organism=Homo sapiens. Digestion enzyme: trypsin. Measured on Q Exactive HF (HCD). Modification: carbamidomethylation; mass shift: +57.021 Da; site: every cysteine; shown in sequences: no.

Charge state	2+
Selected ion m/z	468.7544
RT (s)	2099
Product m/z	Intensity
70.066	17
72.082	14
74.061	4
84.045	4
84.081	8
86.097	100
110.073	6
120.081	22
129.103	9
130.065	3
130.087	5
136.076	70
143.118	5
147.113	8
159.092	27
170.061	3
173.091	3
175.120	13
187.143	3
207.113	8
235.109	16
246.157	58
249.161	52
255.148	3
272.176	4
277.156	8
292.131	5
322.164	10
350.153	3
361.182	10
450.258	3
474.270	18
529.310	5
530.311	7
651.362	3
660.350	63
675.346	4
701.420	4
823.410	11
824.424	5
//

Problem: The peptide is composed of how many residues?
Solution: 7 residues in total.

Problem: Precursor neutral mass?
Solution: The calculation (m/z − 1.00728) × 2 returns 935.494 Da.

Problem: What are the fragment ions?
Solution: 175.120: y1 +R, 246.157: y2 +A, 361.182: y3 +D, 474.270: y4 +L, 660.350: y5 +W, 823.410: y6 +Y, 277.156: b2 +LY, 322.164: y5-NH3++, 249.161: a2, 350.153: internal YW, 86.097: immonium L/I, 136.076: immonium Y, 159.092: immonium W

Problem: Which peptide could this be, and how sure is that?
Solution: LYWLDAR
How sure: confident, 99%

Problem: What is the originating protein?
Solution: Low-density lipoprotein receptor-related protein 2 (LRP2, P98164), residues 3284 to 3290.

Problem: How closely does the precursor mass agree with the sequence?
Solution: Compared with the calculated m/z (468.7505), the error amounts to +8.3 ppm.

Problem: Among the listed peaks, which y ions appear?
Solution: y1, y2, y3, y4, y5 and y6.